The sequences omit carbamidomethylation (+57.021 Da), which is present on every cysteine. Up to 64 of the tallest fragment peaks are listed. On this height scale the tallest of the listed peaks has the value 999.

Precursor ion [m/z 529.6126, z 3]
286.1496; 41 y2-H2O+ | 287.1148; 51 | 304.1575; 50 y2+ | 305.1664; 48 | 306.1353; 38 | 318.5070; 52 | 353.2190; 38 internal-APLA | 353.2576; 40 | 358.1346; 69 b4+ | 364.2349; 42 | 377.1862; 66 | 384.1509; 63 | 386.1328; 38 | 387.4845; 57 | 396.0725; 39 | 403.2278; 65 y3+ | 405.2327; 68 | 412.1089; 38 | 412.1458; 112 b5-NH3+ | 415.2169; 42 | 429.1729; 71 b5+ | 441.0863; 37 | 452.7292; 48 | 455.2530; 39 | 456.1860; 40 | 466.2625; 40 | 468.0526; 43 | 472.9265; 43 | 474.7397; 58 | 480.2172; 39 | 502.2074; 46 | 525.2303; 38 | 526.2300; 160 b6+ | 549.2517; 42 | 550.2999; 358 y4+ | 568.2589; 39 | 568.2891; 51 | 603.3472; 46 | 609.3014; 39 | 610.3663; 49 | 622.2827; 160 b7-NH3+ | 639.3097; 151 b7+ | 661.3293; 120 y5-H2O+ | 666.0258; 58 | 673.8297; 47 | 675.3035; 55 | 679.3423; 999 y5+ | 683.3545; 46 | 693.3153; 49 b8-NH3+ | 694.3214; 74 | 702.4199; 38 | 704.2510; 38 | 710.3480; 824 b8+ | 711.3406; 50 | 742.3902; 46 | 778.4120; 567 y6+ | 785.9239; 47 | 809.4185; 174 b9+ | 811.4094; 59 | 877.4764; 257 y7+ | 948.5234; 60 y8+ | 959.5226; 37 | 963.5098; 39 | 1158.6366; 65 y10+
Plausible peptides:
1. AGDNAPLAVVEFVER (0.99)
Chemical formula: C70H111N19O23; Calculated monoisotopic mass: 1585.8100 Da; Precursor mass error: +3.7 ppm; Matched intensity: 68%; Bond coverage: 10 of 14; Source protein: Large ribosomal subunit protein bL17 (rplQ, Q57CT3); Neutral mass: 1585.816 Da; Order taken from the database: A1-N4, E14-R15

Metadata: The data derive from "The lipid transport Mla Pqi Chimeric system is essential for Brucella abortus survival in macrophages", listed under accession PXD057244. The sample under study is from Brucella abortus. Experimental condition: material: cell lysate; extract: Strep-tag affinity pull-down of MpcA (MagStrep XT beads). Proteins were subjected to digestion with trypsin. Data were collected on timsTOF Pro.